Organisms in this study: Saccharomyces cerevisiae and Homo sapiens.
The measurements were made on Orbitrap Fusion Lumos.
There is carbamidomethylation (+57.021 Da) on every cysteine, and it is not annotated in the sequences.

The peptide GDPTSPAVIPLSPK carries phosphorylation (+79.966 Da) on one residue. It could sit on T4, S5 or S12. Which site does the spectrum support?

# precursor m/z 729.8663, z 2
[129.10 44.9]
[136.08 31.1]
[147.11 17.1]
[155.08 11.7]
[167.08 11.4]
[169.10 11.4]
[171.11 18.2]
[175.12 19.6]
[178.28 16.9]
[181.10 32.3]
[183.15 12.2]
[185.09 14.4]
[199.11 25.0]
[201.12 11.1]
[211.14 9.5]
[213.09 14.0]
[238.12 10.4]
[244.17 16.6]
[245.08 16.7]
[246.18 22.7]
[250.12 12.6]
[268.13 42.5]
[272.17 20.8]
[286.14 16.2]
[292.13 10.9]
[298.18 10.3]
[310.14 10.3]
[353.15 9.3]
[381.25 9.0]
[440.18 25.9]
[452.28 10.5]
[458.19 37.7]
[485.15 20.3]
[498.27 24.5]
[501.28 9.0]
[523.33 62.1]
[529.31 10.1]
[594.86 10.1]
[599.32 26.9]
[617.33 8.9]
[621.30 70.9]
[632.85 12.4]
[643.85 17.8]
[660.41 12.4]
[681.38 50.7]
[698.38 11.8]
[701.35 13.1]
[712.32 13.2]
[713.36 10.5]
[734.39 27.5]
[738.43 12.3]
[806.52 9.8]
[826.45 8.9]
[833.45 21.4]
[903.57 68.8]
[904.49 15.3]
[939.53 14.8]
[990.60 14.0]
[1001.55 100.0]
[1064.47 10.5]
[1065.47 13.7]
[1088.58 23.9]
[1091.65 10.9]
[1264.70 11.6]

The modification is assigned to S12: GDPTSPAVIPLS[+79.9663]PK. It is S12, and not S5, that fits b5 at 458.19, y5 at 621.30 and y9 at 1001.55. Compatible with b5 at 458.19, y5 at 621.30 and y9 at 1001.55: S12. Not compatible: T4.

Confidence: 0.99
Peak assignments: 147.11 [y1], 244.17 [y2], 621.30 [y5], 734.39 [y6], 833.45 [y7], 904.49 [y8], 1001.55 [y9], 501.28 [y9 2+], 1088.58 [y10], 643.85 [y12 2+], 701.35 [y13 2+], 458.19 [b5], 129.10 [y1-H2O], 523.33 [y5-H3PO4], 806.52 [y8-H3PO4], 903.57 [y9-H3PO4], 452.28 [y9-H3PO4 2+], 990.60 [y10-H3PO4], 1091.65 [y11-H3PO4], 594.86 [y12-H3PO4 2+], 353.15 [b4-H2O], 440.18 [b5-H2O], 167.08 [int(SP-H2O)], 169.10 [int(PA)], 171.11 [int(AV)], 181.10 [int(PT-H2O)], 183.15 [int(IP-CO)], 185.09 [int(SP)], 199.11 [int(PT)], 211.14 [int(IP)], 213.09 [int(DP)], 268.13 [int(PTS-H2O)], 286.14 [int(PTS)], 381.25 [int(PAVI)]